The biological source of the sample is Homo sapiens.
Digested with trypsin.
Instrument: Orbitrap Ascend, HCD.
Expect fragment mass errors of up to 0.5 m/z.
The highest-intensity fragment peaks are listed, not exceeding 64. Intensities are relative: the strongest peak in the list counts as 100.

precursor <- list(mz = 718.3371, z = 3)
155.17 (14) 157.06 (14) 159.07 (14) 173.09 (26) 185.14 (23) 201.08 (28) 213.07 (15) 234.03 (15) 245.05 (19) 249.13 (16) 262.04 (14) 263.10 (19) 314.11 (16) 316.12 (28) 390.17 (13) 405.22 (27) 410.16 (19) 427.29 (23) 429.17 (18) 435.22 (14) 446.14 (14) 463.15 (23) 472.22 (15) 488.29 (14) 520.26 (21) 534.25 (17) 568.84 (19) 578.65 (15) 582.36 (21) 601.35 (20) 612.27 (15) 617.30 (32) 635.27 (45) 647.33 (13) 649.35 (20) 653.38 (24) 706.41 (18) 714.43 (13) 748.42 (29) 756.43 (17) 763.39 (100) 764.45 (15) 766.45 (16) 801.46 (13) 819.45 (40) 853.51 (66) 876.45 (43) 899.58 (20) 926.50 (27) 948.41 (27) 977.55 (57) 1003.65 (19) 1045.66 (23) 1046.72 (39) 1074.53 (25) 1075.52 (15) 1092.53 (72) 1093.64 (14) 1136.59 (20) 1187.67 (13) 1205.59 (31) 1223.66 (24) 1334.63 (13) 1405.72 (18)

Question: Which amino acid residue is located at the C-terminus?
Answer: K (lysine).

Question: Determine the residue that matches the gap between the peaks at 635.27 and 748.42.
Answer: They sit 113.15 apart, and that matches leucine or isoleucine (L/I) (residue mass 113.08).

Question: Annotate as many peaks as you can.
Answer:
mz,ion
155.17,y1 +K[Label:13C(6)15N(2)]
405.22,y3 +SY
520.26,y4 +D
649.35,y5 +E
763.39,y6 +N
876.45,y7 +L
977.55,y8 +T
1092.53,y9 +D
1205.59,y10 +L
1334.63,y11 +E
1405.72,y12 +A
173.09,b2 +TA
435.22,b4 +FD
635.27,b6 +EA
748.42,b7 +I
819.45,b8 +A
948.41,b9 +E
1074.53,y9-H2O
617.30,b6-H2O
801.46,b8-H2O
764.45,y6 iso1
1075.52,y9-H2O iso1
1093.64,y9 iso1

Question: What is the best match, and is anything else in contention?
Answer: TAFDEAIAELDTLNEDSYK[Label:13C(6)15N(2)], probability 99%

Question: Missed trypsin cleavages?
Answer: Zero.